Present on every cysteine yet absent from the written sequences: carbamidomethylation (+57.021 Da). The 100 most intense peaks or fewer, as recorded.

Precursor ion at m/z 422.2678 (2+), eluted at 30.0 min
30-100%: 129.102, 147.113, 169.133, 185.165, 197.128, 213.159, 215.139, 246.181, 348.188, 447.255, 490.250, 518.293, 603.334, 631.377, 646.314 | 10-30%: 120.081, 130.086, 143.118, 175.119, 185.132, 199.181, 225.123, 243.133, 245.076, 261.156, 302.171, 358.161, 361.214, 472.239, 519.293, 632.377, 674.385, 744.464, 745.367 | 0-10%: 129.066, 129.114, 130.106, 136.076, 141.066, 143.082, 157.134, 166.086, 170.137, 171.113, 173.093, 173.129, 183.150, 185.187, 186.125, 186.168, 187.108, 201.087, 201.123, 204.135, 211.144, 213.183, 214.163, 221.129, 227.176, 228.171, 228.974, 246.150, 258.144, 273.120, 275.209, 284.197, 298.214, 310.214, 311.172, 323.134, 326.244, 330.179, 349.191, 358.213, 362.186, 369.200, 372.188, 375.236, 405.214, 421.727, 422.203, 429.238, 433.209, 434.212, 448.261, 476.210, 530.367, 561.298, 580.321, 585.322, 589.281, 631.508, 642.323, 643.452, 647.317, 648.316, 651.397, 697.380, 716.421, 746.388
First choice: VLIAVSGGK 0.99
Molecular formula: C38H70N10O11
Monoisotopic mass: 842.5226 Da
Intensity explained: 43%
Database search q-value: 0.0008
Residues whose order the peaks leave open: none
Fragment matches: 129.102 (y1-H2O) | 130.086 (y1-NH3) | 130.106 (y1-H2O isotope) | 147.113 (y1) | 166.086 (y4-NH3²⁺) | 185.165 (a2) | 186.125 (y2-H2O) | 186.168 (a2 isotope) | 187.108 (y2-NH3) | 204.135 (y2) | 213.159 (b2) | 214.163 (b2 isotope) | 258.144 (int(AVS)) | 261.156 (y3) | 284.197 (int(IAV)) | 298.214 (int(LIA)) | 326.244 (b3) | 330.179 (y4-H2O) | 348.188 (y4) | 349.191 (y4 isotope) | 447.255 (y5) | 448.261 (y5 isotope) | 518.293 (y6) | 519.293 (y6 isotope) | 631.377 (y7) | 632.377 (y7 isotope) | 744.464 (y8)

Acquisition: The sample: organism: Metallosphaera javensis; material: whole cells; treatment: none (host monoculture). Digest: trypsin. Acquisition: HCD on Orbitrap Exploris 480.